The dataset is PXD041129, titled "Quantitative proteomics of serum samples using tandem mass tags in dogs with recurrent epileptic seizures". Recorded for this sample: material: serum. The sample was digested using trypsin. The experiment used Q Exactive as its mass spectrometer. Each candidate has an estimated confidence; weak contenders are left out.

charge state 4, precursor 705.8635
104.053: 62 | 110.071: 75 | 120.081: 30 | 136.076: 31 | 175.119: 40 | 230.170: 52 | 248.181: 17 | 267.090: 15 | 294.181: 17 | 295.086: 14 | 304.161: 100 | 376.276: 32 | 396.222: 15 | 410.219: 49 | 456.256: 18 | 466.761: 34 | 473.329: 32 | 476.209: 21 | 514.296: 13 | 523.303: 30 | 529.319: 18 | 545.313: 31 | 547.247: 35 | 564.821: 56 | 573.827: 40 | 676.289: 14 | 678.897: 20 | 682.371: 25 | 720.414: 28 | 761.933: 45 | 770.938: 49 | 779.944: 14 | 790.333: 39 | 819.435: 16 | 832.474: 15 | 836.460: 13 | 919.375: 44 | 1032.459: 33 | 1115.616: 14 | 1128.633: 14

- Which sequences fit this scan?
  (tmt)-SLDHHILTPLTTMVIENEAGDER
Probability: 99%
Other possibilities: none close

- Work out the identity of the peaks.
  175.119 (y1 +R); 304.161 (y2 +E); 476.209 (y4 +GD); 547.247 (y5 +A); 676.289 (y6 +E); 790.333 (y7 +N); 919.375 (y8 +E); 1032.459 (y9 +I); 545.313 (b3 +(tmt)-SLD); 682.371 (b4 +H); 819.435 (b5 +H); 410.219 (b5++); 466.761 (b6++ +I); 523.303 (b7++ +L); 573.827 (b8++ +T); 678.897 (b10++ +PL); 779.944 (b12++ +TT); 514.296 (b7-H2O++); 1128.633 (b8-H2O); 564.821 (b8-H2O++); 720.414 (b11-H2O++); 770.938 (b12-H2O++); 836.460 (b13-H2O++); 104.053 (imm M); 110.071 (imm H); 230.170 (whole tag)

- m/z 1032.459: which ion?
  The ion y9 gives the peak at m/z 1032.459; it corresponds to the last 9 residues (IENEAGDER), charge 1+.